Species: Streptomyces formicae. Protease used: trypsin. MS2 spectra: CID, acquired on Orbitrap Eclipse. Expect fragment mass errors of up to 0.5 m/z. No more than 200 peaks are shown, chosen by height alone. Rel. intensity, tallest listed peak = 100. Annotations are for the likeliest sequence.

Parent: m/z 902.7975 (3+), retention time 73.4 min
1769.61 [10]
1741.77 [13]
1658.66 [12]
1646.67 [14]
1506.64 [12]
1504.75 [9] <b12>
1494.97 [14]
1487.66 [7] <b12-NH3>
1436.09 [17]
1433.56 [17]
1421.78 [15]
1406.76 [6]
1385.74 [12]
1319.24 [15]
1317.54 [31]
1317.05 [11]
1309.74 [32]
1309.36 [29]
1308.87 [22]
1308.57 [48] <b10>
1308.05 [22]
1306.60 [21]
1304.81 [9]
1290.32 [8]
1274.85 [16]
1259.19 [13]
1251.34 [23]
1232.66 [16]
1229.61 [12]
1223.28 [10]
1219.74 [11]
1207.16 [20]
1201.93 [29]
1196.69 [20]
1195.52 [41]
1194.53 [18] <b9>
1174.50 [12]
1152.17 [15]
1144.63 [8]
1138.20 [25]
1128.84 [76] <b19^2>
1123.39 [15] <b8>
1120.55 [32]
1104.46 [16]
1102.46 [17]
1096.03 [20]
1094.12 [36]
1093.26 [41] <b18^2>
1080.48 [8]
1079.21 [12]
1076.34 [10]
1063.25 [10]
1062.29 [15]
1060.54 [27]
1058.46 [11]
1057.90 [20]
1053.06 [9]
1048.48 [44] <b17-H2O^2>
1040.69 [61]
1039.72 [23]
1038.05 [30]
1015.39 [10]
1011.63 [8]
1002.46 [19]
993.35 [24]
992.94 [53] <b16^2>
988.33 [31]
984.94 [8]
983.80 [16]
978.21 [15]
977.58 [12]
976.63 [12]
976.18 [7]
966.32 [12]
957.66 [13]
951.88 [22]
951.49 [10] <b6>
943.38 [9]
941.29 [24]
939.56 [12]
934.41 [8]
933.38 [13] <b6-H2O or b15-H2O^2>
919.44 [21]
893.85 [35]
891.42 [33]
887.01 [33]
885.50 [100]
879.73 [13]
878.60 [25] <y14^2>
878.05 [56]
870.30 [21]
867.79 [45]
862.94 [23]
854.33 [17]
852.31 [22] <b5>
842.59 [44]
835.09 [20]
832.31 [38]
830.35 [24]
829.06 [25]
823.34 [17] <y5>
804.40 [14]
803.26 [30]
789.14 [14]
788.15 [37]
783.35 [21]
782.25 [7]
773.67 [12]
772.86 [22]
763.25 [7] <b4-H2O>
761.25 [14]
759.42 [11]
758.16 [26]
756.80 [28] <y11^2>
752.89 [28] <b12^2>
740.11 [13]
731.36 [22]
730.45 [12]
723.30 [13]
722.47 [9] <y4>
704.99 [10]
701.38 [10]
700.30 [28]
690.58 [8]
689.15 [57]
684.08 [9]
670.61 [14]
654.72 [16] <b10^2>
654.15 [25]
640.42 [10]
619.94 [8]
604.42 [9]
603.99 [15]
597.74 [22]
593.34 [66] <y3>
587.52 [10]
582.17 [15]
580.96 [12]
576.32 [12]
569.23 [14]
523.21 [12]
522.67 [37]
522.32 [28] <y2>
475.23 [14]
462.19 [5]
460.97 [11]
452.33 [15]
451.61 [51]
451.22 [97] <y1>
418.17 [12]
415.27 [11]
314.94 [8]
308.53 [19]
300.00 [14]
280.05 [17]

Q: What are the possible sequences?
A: [TMTpro]-EFAEAVGDANPVYTDTEAAK[TMTpro], very high

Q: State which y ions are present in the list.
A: y1, y2, y3, y4, y5, y11 and y14.